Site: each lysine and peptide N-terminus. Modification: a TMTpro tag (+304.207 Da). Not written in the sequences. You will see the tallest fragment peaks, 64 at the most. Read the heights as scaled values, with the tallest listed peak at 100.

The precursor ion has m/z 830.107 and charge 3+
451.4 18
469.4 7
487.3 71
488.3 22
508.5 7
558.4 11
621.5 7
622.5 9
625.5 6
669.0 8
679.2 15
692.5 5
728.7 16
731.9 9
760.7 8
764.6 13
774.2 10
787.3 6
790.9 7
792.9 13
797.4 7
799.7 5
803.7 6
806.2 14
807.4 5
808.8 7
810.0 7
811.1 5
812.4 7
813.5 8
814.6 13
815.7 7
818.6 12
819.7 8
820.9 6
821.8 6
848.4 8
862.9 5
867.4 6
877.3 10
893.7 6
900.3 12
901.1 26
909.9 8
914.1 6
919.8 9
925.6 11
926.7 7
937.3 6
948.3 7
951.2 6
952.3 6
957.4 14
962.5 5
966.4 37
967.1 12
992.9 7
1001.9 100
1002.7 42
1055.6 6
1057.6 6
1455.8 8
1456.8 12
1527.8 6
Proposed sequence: YADTLFDILVAGSM(+15.99)LAPGGTR, 90%
Molecular formula: C105[13C]7H179N25[15N]2O34S | Calculated mass: 2487.3004 Da | Matched intensity: 40% | Bonds covered: 6 of 20 | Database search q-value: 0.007 | Protein match: eIF5-mimic protein 1 (BZW2, Q9Y6E2) | Protein positions: 64-84 | Protein's organism: Homo sapiens | Order not fixed by the main ion series: Y1-I8, L9-V10, G12-S13, M14-L15, P17-R21
Interpreted peaks:
ion	m/z
y5-18	469.4
y5	487.3
y5 iso1	488.3
y6	558.4
b8^2	622.5
b10^2 or y15-18^2	728.7
y8	818.6
y8 iso1	819.7
y10	962.5
b15^2	966.4
b16^2	1001.9
b10	1455.8
y15-17	1456.8

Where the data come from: This sample is of Homo sapiens origin. Experimental condition: strain: HEK293T; material: cultured cells; extract: AHA-labelled newly synthesized proteins, streptavidin enrichment. Proteins were cut into peptides with trypsin. Mass spectrometer Orbitrap Fusion Lumos, fragmentation CID. Fragment tolerance: 0.5 m/z.